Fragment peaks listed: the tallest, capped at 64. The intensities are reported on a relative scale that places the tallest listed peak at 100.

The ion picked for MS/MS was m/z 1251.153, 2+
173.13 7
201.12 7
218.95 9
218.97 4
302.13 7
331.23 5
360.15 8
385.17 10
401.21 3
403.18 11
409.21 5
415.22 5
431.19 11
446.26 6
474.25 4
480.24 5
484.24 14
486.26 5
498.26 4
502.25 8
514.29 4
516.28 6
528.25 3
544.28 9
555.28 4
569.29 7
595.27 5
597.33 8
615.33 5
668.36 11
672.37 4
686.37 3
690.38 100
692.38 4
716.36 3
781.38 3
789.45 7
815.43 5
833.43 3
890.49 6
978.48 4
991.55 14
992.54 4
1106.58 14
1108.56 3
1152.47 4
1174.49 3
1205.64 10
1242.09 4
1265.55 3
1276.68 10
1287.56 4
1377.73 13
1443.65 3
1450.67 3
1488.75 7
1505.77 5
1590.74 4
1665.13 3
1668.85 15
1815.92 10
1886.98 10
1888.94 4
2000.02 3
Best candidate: TVSDVIAFYQTAVDTTVPFDALK (highly likely)
PTMs: none
Calculated mass: 2500.2737 Da
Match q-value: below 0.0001
Protein's organism: Drosophila melanogaster
Observed mass: 2500.291 Da
Order not fixed by the main ion series: T1-V2, S3-D4, I6-A7, Y9-Q10, P18-F19, A21-K23
Assigned peaks: [(173.13, "a2"), (201.12, "b2"), (302.13, "int. VSD"), (331.23, "y3"), (360.15, "int. PFD"), (385.17, "b4-H2O"), (403.18, "b4"), (415.22, "int. SDVI"), (431.19, "int. PFDA"), (446.26, "y4"), (474.25, "a5"), (484.24, "b5-H2O"), (502.25, "b5"), (544.28, "int. PFDAL"), (597.33, "b6-H2O"), (668.36, "b7-H2O"), (672.37, "y6-H2O"), (686.37, "b7"), (690.38, "y6"), (789.45, "y7"), (815.43, "b8-H2O"), (890.49, "y8"), (991.55, "y9"), (1106.58, "y10"), (1205.64, "y11"), (1276.68, "y12"), (1377.73, "y13"), (1488.75, "y14-NH3"), (1668.85, "y15"), (1815.92, "y16")]

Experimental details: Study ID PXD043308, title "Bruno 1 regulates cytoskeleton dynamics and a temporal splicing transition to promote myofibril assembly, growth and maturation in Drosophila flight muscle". The sample is from Drosophila melanogaster. Recorded for this sample: material: flight muscle. The proteins were cleaved with trypsin. MS2 spectra: HCD, acquired on Q Exactive HF.